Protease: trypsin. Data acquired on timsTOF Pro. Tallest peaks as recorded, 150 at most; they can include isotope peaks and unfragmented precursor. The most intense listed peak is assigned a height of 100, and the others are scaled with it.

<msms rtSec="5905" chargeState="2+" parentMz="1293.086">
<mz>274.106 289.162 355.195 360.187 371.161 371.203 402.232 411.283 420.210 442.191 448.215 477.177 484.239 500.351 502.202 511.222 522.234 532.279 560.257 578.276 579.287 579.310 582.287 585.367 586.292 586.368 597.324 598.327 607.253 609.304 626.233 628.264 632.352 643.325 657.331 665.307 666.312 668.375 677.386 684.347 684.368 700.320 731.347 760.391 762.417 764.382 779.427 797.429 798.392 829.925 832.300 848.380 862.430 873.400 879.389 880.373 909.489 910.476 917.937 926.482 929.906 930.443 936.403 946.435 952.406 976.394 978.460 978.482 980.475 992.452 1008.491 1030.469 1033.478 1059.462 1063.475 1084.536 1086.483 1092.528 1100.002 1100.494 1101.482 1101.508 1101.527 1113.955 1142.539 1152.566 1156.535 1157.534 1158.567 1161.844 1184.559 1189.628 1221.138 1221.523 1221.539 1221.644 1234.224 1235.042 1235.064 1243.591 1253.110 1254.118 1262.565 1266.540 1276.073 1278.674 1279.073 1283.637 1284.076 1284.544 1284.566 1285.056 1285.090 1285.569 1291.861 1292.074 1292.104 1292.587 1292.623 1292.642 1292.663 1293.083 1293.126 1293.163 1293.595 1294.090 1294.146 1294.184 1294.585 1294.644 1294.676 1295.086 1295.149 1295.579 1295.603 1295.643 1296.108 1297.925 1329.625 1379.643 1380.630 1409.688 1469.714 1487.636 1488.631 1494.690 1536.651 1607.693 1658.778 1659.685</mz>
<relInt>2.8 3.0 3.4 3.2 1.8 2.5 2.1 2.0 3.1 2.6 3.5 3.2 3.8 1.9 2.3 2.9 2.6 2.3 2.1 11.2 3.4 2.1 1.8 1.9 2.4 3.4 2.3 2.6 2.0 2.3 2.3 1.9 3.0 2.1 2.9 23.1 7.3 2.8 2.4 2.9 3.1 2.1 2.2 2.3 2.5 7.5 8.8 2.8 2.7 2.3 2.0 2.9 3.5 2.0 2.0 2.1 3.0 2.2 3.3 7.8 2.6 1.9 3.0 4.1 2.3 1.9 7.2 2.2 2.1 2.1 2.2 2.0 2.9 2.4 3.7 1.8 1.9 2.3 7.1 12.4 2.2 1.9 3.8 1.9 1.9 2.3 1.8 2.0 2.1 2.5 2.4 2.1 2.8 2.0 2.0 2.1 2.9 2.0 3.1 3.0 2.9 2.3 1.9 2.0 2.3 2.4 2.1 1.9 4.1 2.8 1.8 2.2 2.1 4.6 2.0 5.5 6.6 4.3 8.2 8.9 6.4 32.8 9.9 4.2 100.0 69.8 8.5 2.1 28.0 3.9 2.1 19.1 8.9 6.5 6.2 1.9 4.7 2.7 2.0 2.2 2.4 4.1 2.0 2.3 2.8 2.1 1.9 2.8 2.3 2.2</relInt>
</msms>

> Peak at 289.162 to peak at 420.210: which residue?
Peak-to-peak difference 131.048; matches methionine (M), residue mass 131.040.

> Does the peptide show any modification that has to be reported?
Yes. What should be reported: propionamide on C10.

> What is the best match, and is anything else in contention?
  ASDLPLSIEC[Propionamide]FMNDVDVSGTMNR	almost certain

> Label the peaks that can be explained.
289.162: y2 | 420.210: y3 | 578.276: y5 | 665.307: y6 | 764.382: y7 | 879.389: y8 | 978.460: y9 | 1659.685: y14 | 1100.002: y19++ | 1156.535: y20++ | 274.106: b3 | 484.239: b5 | 597.324: b6 | 684.347: b7 | 797.429: b8 | 926.482: b9 | 1607.693: b14 | 560.257: y5-H2O | 579.310: b6-H2O | 779.427: b8-H2O | 1284.076: p-H2O++ | 1293.083: p++ | 666.312: y6 M+1

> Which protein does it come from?
Heat shock 70 kDa protein 4 (HSPA4, P34932), residues 281 to 303.